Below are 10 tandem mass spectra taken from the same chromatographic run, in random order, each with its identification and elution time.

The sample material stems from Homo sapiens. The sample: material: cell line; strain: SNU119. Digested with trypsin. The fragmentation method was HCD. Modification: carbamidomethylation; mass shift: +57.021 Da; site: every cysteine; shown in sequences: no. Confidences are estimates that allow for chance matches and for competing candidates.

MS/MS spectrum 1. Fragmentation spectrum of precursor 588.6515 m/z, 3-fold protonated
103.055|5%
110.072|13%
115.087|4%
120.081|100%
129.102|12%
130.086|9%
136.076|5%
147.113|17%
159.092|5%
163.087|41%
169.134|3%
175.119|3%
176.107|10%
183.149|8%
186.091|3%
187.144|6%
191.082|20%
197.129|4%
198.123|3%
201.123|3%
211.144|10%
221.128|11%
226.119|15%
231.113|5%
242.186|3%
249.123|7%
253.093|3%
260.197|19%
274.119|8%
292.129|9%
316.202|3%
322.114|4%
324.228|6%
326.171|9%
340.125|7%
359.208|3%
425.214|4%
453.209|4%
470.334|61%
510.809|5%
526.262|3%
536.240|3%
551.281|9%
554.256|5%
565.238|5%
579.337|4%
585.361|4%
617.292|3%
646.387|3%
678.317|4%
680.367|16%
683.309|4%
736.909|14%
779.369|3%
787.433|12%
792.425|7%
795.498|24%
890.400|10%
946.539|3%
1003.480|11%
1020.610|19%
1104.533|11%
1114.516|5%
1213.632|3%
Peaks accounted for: 147.113 -> y1+; 260.197 -> y2+; 187.144 -> y3++; 470.334 -> y4+; 585.361 -> y5+; 795.498 -> y7+; 1020.610 -> y9+; 510.809 -> y9++; 579.337 -> y10++; 680.367 -> y12++; 736.909 -> y13++; 787.433 -> y14++; 191.082 -> b1+; 292.129 -> b2+; 129.102 -> y1-H2O+; 130.086 -> y1-NH3+; 242.186 -> y2-H2O+; 274.119 -> b2-H2O+; 163.087 -> a1+; 183.149 -> int PI-CO; 198.123 -> int PQ-CO; 201.123 -> int IS; 211.144 -> int PI; 226.119 -> int PQ; 253.093 -> int DH; 322.114 -> int SDH-H2O; 324.228 -> int PLL; 326.171 -> int PID; 340.125 -> int SDH; 453.209 -> int ISDH; 551.281 -> int PQPID; 110.072 -> immonium H; 120.081 -> immonium F
Candidate peptides:
1) [Carbamyl]-FTISDHPQPIDPLLK | 99%
Elution time: 211.0 minutes

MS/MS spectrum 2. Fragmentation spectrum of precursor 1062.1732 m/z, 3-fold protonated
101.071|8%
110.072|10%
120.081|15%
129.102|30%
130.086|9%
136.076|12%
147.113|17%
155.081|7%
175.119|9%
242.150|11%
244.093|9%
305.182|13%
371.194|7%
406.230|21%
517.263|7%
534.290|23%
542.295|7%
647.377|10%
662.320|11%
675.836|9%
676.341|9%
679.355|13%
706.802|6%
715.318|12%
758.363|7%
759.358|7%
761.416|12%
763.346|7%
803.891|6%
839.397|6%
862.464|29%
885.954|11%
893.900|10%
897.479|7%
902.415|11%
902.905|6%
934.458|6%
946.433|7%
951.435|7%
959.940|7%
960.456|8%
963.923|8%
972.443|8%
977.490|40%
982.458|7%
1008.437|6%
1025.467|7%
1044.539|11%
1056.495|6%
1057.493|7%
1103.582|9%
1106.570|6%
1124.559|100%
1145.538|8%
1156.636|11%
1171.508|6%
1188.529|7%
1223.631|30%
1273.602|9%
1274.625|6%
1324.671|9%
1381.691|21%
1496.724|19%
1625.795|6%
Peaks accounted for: 147.113 -> y1+; 305.182 -> y3+; 406.230 -> y4+; 534.290 -> y5+; 647.377 -> y6+; 761.416 -> y7+; 862.464 -> y8+; 977.490 -> y9+; 1124.559 -> y10+; 1223.631 -> y11+; 1324.671 -> y12+; 1381.691 -> y13+; 1496.724 -> y14+; 542.295 -> b5+; 679.355 -> b6+; 1025.467 -> b8+; 1188.529 -> b9+; 902.415 -> b15++; 129.102 -> y1-H2O+; 130.086 -> y1-NH3+; 517.263 -> y5-NH3+; 960.456 -> y9-NH3+; 803.891 -> y15-H2O++; 662.320 -> b6-NH3+; 1008.437 -> b8-NH3+; 1171.508 -> b9-NH3+; 715.318 -> b12-H2O++; 893.900 -> b15-NH3++; 972.443 -> b17-H2O++; 1056.495 -> precursor-NH3+++; 242.150 -> int LQ; 244.093 -> int QD; 371.194 -> int GDVV; 101.071 -> immonium Q; 110.072 -> immonium H; 120.081 -> immonium F; 136.076 -> immonium Y
Candidate peptides:
1) [Carbamyl]-KGDVVHCWYTGTLQDGTVFDTNIQTSAK | 99%
Elution time: 200.8 minutes

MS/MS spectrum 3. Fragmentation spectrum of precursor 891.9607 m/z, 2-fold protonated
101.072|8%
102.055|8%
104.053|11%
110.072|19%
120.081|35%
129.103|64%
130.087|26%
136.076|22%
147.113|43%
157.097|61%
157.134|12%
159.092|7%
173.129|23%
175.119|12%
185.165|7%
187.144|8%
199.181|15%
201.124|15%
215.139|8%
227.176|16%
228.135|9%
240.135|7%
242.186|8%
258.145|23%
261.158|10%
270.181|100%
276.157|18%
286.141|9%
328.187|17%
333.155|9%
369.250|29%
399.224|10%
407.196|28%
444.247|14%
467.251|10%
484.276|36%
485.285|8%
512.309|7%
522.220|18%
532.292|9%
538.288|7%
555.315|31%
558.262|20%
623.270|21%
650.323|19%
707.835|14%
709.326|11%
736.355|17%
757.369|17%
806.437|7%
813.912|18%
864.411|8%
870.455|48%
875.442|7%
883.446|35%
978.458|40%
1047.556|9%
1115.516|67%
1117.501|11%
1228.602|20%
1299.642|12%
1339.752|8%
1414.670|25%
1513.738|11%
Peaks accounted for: 147.113 -> y1+; 276.157 -> y2+; 407.196 -> y3+; 522.220 -> y4+; 623.270 -> y5+; 736.355 -> y6+; 864.411 -> y7+; 978.458 -> y8+; 1115.516 -> y9+; 558.262 -> y9++; 1228.602 -> y10+; 1299.642 -> y11+; 650.323 -> y11++; 1414.670 -> y12+; 707.835 -> y12++; 1513.738 -> y13+; 757.369 -> y13++; 813.912 -> y14++; 157.097 -> b1+; 270.181 -> b2+; 369.250 -> b3+; 484.276 -> b4+; 555.315 -> b5+; 1047.556 -> b9+; 130.087 -> y1-NH3+; 258.145 -> y2-H2O+; 129.103 -> a1+; 242.186 -> a2+; 883.446 -> precursor-NH3++; 187.144 -> int LT-CO; 215.139 -> int LT; 286.141 -> int VDA; 328.187 -> int LVD; 399.224 -> int LVDA; 101.072 -> immonium Q; 102.055 -> immonium E; 104.053 -> immonium M; 110.072 -> immonium H
Candidate peptides:
1) [Carbamyl]-LLVDAIHNQLTDMEK | 99%
Elution time: 240.5 minutes

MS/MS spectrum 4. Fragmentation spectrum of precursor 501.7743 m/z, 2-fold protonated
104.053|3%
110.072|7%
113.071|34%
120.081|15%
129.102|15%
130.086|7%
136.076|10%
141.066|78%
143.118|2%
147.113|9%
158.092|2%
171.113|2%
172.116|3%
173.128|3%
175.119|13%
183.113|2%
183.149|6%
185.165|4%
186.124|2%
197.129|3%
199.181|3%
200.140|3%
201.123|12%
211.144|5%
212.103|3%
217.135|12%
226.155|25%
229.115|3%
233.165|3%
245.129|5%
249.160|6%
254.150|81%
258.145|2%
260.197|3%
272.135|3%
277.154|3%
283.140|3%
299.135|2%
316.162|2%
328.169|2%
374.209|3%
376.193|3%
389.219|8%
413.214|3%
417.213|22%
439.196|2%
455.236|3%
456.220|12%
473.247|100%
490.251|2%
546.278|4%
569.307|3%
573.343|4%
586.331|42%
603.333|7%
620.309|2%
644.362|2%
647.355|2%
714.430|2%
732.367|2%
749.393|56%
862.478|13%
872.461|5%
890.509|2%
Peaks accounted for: 175.119 -> y1+; 376.193 -> y3+; 473.247 -> y4+; 586.331 -> y5+; 749.393 -> y6+; 862.478 -> y7+; 141.066 -> b1+; 254.150 -> b2+; 417.213 -> b3+; 158.092 -> y1-NH3+; 272.135 -> y2-NH3+; 455.236 -> y4-H2O+; 456.220 -> y4-NH3+; 569.307 -> y5-NH3+; 732.367 -> y6-NH3+; 113.071 -> a1+; 226.155 -> a2+; 389.219 -> a3+; 183.149 -> int IP-CO; 211.144 -> int IP; 249.160 -> int LY-CO; 277.154 -> int LY; 299.135 -> int PSN; 374.209 -> int YIP; 136.076 -> immonium Y
Candidate peptides:
1) [Carbamyl]-PLYIPSNR | 99%
Elution time: 151.8 minutes

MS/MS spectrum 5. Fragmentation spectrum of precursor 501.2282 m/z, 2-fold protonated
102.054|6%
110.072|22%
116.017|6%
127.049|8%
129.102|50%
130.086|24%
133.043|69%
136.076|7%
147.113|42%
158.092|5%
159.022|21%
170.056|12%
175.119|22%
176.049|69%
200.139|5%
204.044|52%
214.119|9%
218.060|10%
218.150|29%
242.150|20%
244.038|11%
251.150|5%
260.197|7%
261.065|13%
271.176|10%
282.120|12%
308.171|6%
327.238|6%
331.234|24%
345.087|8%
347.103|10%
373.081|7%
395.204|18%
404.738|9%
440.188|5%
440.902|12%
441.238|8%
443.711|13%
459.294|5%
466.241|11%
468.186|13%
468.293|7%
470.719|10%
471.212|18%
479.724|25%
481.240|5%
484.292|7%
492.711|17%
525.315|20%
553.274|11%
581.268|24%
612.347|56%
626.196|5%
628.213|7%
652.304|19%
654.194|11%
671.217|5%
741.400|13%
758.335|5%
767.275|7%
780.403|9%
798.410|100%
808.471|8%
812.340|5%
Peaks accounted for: 147.113 -> y1+; 218.150 -> y2+; 331.234 -> y3+; 468.293 -> y4+; 525.315 -> y5+; 612.347 -> y6+; 798.410 -> y8+; 204.044 -> b1+; 261.065 -> b2+; 671.217 -> b6+; 129.102 -> y1-H2O+; 130.086 -> y1-NH3+; 200.139 -> y2-H2O+; 780.403 -> y8-H2O+; 176.049 -> a1+; 492.711 -> precursor-NH3++; 251.150 -> int HL; 282.120 -> int SGH; 308.171 -> int GHL; 395.204 -> int SGHL; 102.054 -> immonium E; 110.072 -> immonium H; 133.043 -> immonium C(cam)
Candidate peptides:
1) [Carbamyl]-CGESGHLAK | 99%
Elution time: 29.5 minutes

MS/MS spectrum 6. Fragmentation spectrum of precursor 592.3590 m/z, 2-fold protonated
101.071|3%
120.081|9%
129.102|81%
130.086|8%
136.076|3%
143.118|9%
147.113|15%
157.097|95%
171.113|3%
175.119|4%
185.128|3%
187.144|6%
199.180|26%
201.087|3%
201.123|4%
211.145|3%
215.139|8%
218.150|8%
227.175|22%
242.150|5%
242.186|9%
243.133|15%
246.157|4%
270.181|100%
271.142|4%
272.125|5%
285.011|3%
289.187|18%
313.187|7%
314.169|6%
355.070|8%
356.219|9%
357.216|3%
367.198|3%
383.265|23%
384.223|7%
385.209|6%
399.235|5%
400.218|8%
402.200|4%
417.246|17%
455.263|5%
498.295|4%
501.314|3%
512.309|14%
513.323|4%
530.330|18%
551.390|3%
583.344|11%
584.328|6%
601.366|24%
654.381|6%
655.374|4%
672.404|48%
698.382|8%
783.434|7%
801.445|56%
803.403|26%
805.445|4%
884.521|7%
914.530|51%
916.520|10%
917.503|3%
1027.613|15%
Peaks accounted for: 147.113 -> y1+; 218.150 -> y2+; 289.187 -> y3+; 417.246 -> y4+; 530.330 -> y5+; 601.366 -> y6+; 672.404 -> y7+; 801.445 -> y8+; 914.530 -> y9+; 1027.613 -> y10+; 157.097 -> b1+; 270.181 -> b2+; 383.265 -> b3+; 512.309 -> b4+; 583.344 -> b5+; 654.381 -> b6+; 130.086 -> y1-NH3+; 201.123 -> y2-NH3+; 399.235 -> y4-H2O+; 400.218 -> y4-NH3+; 655.374 -> y7-NH3+; 783.434 -> y8-H2O+; 129.102 -> a1+; 242.186 -> a2+; 185.128 -> int AL; 199.180 -> int IL-CO; 201.087 -> int EA; 215.139 -> int LE-CO; 227.175 -> int IL; 242.150 -> int LQ; 243.133 -> int LE; 271.142 -> int QAA; 272.125 -> int EAA; 313.187 -> int ALQ; 314.169 -> int LEA; 356.219 -> int ILE; 384.223 -> int AALQ; 385.209 -> int LEAA; 101.071 -> immonium Q
Candidate peptides:
1) [Carbamyl]-IILEAALQAAK | 99%
Elution time: 248.8 minutes

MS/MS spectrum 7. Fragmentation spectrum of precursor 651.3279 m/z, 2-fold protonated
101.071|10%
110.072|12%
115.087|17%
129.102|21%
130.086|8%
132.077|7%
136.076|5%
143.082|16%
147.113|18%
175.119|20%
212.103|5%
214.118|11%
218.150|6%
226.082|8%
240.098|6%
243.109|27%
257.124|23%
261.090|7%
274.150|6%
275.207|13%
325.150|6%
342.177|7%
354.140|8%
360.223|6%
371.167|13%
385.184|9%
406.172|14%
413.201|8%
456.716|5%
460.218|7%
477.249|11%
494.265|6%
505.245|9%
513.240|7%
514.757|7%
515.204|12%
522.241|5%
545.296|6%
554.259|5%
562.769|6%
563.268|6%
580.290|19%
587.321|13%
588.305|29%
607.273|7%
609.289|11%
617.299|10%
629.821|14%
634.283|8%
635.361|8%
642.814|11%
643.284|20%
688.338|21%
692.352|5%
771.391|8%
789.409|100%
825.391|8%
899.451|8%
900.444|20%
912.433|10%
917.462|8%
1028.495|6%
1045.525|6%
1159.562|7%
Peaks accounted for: 147.113 -> y1+; 275.207 -> y2+; 692.352 -> y6+; 789.409 -> y7+; 917.462 -> y8+; 1045.525 -> y9+; 1159.562 -> y10+; 580.290 -> y10++; 143.082 -> b1+; 257.124 -> b2+; 385.184 -> b3+; 513.240 -> b4+; 825.391 -> b7+; 129.102 -> y1-H2O+; 130.086 -> y1-NH3+; 771.391 -> y7-H2O+; 899.451 -> y8-H2O+; 900.444 -> y8-NH3+; 1028.495 -> y9-NH3+; 514.757 -> y9-NH3++; 240.098 -> b2-NH3+; 115.087 -> a1+; 642.814 -> precursor-NH3++; 212.103 -> int PN; 243.109 -> int NQ; 371.167 -> int NQQ; 101.071 -> immonium Q
Candidate peptides:
1) [Carbamyl]-VNQQPNTSDKK | 99%
Elution time: 28.2 minutes

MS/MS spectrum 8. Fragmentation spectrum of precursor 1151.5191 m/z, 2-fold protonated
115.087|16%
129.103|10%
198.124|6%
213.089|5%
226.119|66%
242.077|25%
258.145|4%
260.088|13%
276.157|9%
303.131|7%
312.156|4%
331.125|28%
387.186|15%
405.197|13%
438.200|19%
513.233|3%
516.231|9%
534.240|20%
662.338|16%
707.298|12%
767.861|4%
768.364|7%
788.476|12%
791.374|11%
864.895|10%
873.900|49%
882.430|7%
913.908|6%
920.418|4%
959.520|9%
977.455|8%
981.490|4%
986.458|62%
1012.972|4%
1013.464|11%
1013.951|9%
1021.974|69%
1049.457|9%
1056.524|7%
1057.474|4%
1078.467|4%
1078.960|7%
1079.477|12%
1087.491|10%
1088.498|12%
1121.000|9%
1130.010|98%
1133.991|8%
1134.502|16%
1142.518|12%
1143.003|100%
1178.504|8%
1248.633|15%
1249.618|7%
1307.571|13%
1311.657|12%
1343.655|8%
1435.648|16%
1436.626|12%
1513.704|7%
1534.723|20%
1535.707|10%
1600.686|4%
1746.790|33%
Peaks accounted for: 276.157 -> y2+; 405.197 -> y3+; 534.240 -> y4+; 662.338 -> y5+; 791.374 -> y6+; 920.418 -> y7+; 1049.457 -> y8+; 1178.504 -> y9+; 1307.571 -> y10+; 1435.648 -> y11+; 1534.723 -> y12+; 767.861 -> y12++; 1746.790 -> y14+; 873.900 -> y14++; 986.458 -> y16++; 1021.974 -> y17++; 1079.477 -> y18++; 260.088 -> b2+; 331.125 -> b3+; 1013.951 -> b17++; 1078.467 -> b18++; 129.103 -> y1-H2O+; 258.145 -> y2-H2O+; 387.186 -> y3-H2O+; 516.231 -> y4-H2O+; 864.895 -> y14-H2O++; 1012.972 -> y17-H2O++; 1013.464 -> y17-NH3++; 242.077 -> b2-H2O+; 977.455 -> b9-H2O+; 303.131 -> a3+; 1142.518 -> precursor-H2O++; 1143.003 -> precursor-NH3++; 198.124 -> int PQ-CO; 213.089 -> int PD; 226.119 -> int PQ; 312.156 -> int PDV; 438.200 -> int PQPD; 1078.960 -> b18++ isotope
Candidate peptides:
1) [Carbamyl]-TDAPQPDVKEEEEEKEEEK | 99%
Elution time: 63.5 minutes

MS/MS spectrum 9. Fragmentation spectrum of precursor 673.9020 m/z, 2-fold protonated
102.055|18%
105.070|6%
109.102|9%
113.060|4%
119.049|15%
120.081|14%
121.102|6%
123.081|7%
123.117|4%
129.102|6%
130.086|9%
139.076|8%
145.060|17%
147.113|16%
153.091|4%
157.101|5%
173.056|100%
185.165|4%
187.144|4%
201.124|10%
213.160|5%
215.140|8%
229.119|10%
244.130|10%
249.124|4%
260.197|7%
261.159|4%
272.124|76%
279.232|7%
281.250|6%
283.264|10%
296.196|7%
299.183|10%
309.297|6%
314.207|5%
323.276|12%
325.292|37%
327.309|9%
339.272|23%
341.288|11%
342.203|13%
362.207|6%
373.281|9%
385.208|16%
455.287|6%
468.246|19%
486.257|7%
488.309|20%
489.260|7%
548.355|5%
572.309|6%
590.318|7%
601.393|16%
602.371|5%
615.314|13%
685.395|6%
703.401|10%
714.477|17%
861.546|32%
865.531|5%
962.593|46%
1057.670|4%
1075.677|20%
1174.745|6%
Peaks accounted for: 147.113 -> y1+; 260.197 -> y2+; 373.281 -> y3+; 488.309 -> y4+; 601.393 -> y5+; 714.477 -> y6+; 861.546 -> y7+; 962.593 -> y8+; 1075.677 -> y9+; 1174.745 -> y10+; 173.056 -> b1+; 272.124 -> b2+; 385.208 -> b3+; 486.257 -> b4+; 129.102 -> y1-H2O+; 130.086 -> y1-NH3+; 1057.670 -> y9-H2O+; 468.246 -> b4-H2O+; 615.314 -> b5-H2O+; 145.060 -> a1+; 244.130 -> a2+; 185.165 -> int VL-CO; 187.144 -> int LT-CO; 201.124 -> int LD-CO; 213.160 -> int VL; 215.140 -> int LT; 229.119 -> int LD; 249.124 -> int TF; 261.159 -> int FI; 296.196 -> int VLT-H2O; 314.207 -> int VLT; 342.203 -> int ILD; 362.207 -> int LTF; 455.287 -> int ILDL; 102.055 -> immonium E; 120.081 -> immonium F
Candidate peptides:
1) [Carbamyl]-EVLTFILDLIK | 99%
Elution time: 263.0 minutes

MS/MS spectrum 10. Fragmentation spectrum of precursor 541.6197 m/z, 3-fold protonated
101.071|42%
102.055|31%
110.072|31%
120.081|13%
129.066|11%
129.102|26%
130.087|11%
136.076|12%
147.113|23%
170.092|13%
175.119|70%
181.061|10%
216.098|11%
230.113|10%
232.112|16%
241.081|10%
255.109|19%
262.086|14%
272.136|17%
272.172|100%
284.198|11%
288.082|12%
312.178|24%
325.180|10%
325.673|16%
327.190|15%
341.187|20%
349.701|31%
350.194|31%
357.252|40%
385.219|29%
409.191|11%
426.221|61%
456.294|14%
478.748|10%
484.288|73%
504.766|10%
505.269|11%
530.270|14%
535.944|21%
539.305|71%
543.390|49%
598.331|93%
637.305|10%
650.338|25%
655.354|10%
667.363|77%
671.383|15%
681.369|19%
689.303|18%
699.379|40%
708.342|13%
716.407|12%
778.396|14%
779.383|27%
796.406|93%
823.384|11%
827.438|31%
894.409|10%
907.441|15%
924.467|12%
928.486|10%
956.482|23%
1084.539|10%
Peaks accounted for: 175.119 -> y1+; 312.178 -> y2+; 426.221 -> y3+; 539.305 -> y4+; 667.363 -> y5+; 796.406 -> y6+; 924.467 -> y7+; 272.136 -> b2+; 385.219 -> b3+; 484.288 -> b4+; 598.331 -> b5+; 699.379 -> b6+; 350.194 -> b6++; 827.438 -> b7+; 956.482 -> b8+; 478.748 -> b8++; 1084.539 -> b9+; 409.191 -> y3-NH3+; 650.338 -> y5-NH3+; 325.673 -> y5-NH3++; 778.396 -> y6-H2O+; 779.383 -> y6-NH3+; 907.441 -> y7-NH3+; 255.109 -> b2-NH3+; 681.369 -> b6-H2O+; 341.187 -> b6-H2O++; 456.294 -> a4+; 671.383 -> a6+; 928.486 -> a8+; 535.944 -> precursor-NH3+++; 216.098 -> int NT; 230.113 -> int TQ; 101.071 -> immonium Q; 102.055 -> immonium E; 110.072 -> immonium H
Candidate peptides:
1) DRIVNTQEQLNHR | 99%
Elution time: 49.7 minutes